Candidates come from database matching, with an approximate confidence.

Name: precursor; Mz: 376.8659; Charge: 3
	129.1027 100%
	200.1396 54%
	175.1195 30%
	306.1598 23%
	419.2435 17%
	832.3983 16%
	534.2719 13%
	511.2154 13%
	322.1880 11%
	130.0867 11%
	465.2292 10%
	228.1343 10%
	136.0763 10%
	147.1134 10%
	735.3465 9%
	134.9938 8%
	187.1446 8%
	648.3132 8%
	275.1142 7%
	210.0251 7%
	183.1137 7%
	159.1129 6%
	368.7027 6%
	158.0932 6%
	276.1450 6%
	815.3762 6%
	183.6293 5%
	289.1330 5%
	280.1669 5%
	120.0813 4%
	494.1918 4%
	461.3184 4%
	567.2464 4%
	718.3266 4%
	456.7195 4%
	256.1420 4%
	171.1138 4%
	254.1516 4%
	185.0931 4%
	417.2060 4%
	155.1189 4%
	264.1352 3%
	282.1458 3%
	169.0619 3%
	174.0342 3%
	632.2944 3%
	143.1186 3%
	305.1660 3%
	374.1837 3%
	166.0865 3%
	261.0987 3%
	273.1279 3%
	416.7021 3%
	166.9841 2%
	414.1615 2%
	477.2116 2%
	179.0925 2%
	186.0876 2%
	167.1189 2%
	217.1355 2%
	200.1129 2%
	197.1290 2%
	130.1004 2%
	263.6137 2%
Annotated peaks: 158.0932: y1-NH3, 175.1195: y1, 183.1137: b2-NH3, 185.0931: internal-PS, 200.1396: b2, 264.1352: internal-PPS-H2O, 280.1669: b3-NH3, 282.1458: internal-PPS, 289.1330: y2-NH3, 306.1598: y2, 414.1615: internal-PSND, 416.7021: y7 2+, 419.2435: y3, 456.7195: y8-NH3 2+, 465.2292: y8 2+, 511.2154: internal-PPSND, 534.2719: y4, 648.3132: y5, 735.3465: y6, 815.3762: y7-NH3, 832.3983: y7
Putative peptide: AKPPSNDLMR, almost certain, 98%
PTMs: none | Formula: C47H81N15O15S | Calculated monoisotopic mass: 1127.5757 Da | Precursor mass error: +0.1 ppm | Share of listed intensity explained: 45% | Neutral mass: 1127.576 Da | Order not shown by the fragments: A1-K2

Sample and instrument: Organism: Chlamydomonas reinhardtii. Enzyme used for proteolysis: trypsin. Analysis was carried out on Orbitrap Exploris 480.